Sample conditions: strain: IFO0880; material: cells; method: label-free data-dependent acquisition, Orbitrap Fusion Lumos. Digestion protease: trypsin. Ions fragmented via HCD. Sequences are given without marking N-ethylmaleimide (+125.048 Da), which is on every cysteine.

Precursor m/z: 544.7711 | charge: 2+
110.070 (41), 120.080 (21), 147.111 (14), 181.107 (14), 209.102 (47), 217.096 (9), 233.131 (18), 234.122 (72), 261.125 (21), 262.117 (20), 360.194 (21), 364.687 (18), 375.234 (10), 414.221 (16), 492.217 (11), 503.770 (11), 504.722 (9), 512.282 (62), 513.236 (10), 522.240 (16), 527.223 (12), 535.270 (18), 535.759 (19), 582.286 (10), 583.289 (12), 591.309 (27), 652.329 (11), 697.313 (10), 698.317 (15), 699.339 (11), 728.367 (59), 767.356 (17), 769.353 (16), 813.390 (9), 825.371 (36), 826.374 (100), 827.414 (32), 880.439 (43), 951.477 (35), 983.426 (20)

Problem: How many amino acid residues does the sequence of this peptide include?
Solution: It contains 9 residues.

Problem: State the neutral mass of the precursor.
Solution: M = (m/z − 1.00728) × 2 = 1087.528 Da.

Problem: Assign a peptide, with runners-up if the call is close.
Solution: HAIDVYNEK
Certainty: 99%

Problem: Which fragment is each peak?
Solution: 147.111 -> y1, 652.329 -> y5, 767.356 -> y6, 880.439 -> y7, 951.477 -> y8, 209.102 -> b2, 699.339 -> b6, 813.390 -> b7, 181.107 -> a2, 535.759 -> p-H2O^2, 110.070 -> imm H